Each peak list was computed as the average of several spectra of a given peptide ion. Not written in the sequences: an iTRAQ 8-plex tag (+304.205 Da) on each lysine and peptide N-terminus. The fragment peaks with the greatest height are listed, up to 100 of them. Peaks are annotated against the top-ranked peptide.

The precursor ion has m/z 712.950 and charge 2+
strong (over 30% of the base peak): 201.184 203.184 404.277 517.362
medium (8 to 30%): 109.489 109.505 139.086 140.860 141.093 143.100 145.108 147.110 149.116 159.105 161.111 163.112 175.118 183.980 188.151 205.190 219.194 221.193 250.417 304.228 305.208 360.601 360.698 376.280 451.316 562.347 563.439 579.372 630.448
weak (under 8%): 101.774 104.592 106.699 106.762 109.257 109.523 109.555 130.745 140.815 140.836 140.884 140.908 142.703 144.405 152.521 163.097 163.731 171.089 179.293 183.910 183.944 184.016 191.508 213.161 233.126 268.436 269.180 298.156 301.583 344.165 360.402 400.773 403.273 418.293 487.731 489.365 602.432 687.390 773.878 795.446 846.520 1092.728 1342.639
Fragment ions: 451.32 [y1], 579.37 [y2], 795.45 [y4], 404.28 [b1], 517.36 [b2], 630.45 [b3], 846.52 [b5], 562.35 [y2-NH3], 376.28 [a1], 489.37 [a2], 305.21 [intact tag]
First choice: VLITDQK
Chance of being right: 99%
Competing matches: none close
PTMs: only the fixed ones; Share of listed intensity explained: 27%; Backbone bonds with an ion: 5 of 6; Source protein: Chaperonin 60 subunit alpha 1, chloroplastic (CPN60A1, P21238); Location: 264-270; Organism: Arabidopsis thaliana; Order not fixed by the main ion series: T4-D5

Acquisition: The specimen is from Arabidopsis thaliana. Method used for fragmentation: HCD.